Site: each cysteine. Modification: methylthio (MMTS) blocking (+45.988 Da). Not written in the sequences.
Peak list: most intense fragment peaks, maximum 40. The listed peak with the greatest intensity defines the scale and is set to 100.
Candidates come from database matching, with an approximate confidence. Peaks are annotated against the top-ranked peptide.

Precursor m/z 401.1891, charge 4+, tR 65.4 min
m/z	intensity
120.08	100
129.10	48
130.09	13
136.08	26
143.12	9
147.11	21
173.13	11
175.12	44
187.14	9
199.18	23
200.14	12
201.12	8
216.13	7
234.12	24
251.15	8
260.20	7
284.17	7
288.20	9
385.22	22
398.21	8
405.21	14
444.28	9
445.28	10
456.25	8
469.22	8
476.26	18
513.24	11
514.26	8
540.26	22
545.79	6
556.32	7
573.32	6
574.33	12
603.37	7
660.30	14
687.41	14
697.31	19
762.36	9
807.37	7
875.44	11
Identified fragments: {"y1 +K": 147.11, "y2 +H": 284.17, "y3 +N": 398.21, "y4 +D": 513.24, "y5 +F": 660.30, "y6 +F": 807.37, "y1-H2O": 129.10, "y1-NH3": 130.09, "a2": 187.14, "imm F": 120.08}
Proposed peptides: {"TLHQDAEFFDNHK": "99%"}
Modified residues: none; Molecular formula: C71H100N20O23; Calculated mass: 1600.7270 Da; Intensity explained: 37%; Cleavages seen: 6 of 12; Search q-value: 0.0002; Source protein: ATP-dependent permease MDL2, mitochondrial (MDL2, P33311); Protein positions: 211-223; Precursor neutral mass: 1600.727 Da; Residues whose order the peaks leave open: T1-E7

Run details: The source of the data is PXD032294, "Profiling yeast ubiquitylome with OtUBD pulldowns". Organism: Saccharomyces cerevisiae. Conditions of this sample: material: whole cell lysate, affinity pulldown eluate; medium: YPD; time: mid-exponential phase. The sample was digested using trypsin. Instrument of acquisition: Q Exactive.